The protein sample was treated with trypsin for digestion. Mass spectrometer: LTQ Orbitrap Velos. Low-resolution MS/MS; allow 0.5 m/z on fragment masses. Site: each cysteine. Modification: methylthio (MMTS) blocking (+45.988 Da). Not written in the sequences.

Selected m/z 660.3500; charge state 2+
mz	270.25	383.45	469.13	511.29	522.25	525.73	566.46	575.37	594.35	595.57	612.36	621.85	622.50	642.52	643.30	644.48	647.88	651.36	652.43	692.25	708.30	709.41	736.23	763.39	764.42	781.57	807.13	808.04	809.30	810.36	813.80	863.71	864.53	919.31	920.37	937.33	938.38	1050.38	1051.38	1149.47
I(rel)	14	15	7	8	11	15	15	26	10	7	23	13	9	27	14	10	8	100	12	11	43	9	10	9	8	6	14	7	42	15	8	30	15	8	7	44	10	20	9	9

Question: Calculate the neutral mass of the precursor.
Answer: 1318.685 Da. Working: subtract the proton mass 1.00728 from the m/z, then multiply by 2.

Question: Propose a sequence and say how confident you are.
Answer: AVVIQTGEFAER (confidence 0.99)

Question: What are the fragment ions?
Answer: 937.33 -> y8, 708.30 -> y6, 809.30 -> y7, 575.37 -> y10^2+, 612.36 -> b6, 1050.38 -> y9, 810.36 -> y7 iso1, 383.45 -> b4, 525.73 -> y9^2+, 566.46 -> y10-H2O^2+, 270.25 -> b3, 522.25 -> y4, 938.38 -> y8 iso1, 594.35 -> b6-H2O, 1149.47 -> y10, 1051.38 -> y9 iso1, 709.41 -> y6 iso1, 511.29 -> b5, 469.13 -> y8^2+, 781.57 -> b8-NH3

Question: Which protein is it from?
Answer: Fasciclin-2 (BEMITA_LOCUS6121, A0A9P0A8M9), residues 213 to 224.